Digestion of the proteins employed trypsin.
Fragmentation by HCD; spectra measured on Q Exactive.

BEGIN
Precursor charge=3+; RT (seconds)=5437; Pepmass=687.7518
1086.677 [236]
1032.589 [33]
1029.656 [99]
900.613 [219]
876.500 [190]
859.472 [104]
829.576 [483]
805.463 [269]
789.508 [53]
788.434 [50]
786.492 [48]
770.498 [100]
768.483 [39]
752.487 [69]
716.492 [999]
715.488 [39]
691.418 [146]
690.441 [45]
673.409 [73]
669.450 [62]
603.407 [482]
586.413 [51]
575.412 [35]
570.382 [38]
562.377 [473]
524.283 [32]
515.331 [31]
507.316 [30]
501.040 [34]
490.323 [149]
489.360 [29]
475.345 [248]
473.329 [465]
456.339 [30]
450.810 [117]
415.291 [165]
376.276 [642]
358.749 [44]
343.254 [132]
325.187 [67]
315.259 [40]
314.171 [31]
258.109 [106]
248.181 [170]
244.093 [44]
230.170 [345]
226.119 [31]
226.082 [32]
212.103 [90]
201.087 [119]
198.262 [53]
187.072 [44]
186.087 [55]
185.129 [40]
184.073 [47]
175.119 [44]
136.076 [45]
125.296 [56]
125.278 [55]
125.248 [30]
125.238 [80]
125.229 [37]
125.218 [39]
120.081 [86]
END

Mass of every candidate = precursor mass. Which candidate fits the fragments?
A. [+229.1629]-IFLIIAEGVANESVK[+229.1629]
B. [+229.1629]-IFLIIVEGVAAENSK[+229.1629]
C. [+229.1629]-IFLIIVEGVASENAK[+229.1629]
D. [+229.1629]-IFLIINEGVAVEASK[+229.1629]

A = [+229.1629]-IFLIIAEGVANESVK[+229.1629]. The counts of b and y ions that match are 15 for A, 6 for B, 6 for C and 6 for D.

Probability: 0.99
Matched peaks:
376.276 → y(1)
475.345 → y(2)
562.377 → y(3)
691.418 → y(4)
805.463 → y(5)
876.500 → y(6)
1032.589 → y(8)
343.254 → b(1)
490.323 → b(2)
603.407 → b(3)
716.492 → b(4)
829.576 → b(5)
900.613 → b(6)
1029.656 → b(7)
1086.677 → b(8)
673.409 → y(4)-H2O
788.434 → y(5)-NH3
859.472 → y(6)-NH3
315.259 → a(1)
575.412 → a(3)
185.129 → int IA
186.087 → int AN
187.072 → int EG
201.087 → int AE
226.082 → int NE-H2O
244.093 → int NE
258.109 → int AEG
314.171 → int IAE
120.081 → imm. F
230.170 → whole tag